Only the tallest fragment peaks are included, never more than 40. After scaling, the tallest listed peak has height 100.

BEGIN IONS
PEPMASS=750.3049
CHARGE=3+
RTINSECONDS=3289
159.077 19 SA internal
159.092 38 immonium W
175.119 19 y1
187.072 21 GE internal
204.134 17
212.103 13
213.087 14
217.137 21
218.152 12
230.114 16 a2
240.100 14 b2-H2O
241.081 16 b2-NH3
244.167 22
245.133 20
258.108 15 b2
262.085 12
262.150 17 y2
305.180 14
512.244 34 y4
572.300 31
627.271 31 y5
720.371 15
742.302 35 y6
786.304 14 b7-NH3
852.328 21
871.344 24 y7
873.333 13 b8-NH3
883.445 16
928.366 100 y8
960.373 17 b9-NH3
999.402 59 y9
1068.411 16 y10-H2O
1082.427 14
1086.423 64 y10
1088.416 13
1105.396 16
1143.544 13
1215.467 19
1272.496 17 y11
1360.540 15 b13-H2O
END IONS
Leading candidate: QESSFSHSSWSAGEN[Deamidated]DSYSR
Assignment confidence: 99%
Molecular formula: C93H129N27O39
Monoisotopic mass: 2247.8941 Da
Cleavages seen: 11 of 19
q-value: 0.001
From protein: Hornerin (HRNR, Q86YZ3)
Location: 123-142
Precursor neutral mass: 2247.893 Da
Order not shown by the fragments: Q1-E2, S3-S9, S17-Y18

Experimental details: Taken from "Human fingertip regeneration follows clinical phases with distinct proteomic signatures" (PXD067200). Sample origin: Homo sapiens. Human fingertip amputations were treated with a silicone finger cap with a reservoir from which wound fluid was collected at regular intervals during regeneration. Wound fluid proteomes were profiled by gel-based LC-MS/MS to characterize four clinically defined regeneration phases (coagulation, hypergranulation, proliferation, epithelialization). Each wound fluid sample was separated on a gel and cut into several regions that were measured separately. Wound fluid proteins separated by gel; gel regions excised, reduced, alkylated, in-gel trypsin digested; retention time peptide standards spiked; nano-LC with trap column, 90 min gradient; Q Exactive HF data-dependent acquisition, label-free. The sample: material: wound fluid; clinical group: fingertip amputation wound; treatment: silicone finger cap. Proteins were subjected to digestion with trypsin. Measured on Q Exactive HF.